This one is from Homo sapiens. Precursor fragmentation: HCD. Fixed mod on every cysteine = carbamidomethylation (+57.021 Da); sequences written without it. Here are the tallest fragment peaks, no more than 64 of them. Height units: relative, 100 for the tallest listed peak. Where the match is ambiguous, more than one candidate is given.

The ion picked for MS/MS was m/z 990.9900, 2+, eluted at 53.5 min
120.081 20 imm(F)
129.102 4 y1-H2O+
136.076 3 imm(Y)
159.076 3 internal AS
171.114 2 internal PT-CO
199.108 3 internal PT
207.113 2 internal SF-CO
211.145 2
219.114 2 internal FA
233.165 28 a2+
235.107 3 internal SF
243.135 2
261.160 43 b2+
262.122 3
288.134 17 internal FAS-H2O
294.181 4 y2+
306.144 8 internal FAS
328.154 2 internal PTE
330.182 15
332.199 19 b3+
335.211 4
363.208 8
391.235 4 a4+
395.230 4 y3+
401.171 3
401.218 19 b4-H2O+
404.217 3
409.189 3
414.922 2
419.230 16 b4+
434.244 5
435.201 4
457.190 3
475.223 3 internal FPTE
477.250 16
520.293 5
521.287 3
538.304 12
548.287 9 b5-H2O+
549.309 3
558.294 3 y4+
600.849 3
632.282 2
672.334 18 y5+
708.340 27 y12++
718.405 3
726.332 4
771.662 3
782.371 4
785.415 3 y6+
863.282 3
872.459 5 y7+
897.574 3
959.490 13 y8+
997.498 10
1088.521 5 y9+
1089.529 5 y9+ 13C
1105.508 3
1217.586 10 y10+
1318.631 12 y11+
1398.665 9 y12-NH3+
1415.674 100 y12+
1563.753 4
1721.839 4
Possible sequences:
1) LFASFPTEESSINYTFK [90%]
Elemental formula: C93H133N19O29
Monoisotopic mass: 1979.9517 Da
Error: +7.0 ppm
Share of listed intensity explained: 75%
From protein: E3 SUMO-protein ligase RanBP2 (RANBP2, P49792)
Protein positions: 2596-2612
Species: Homo sapiens
Observed mass: 1979.965 Da
Order not shown by the fragments: L1-F2, F16-K17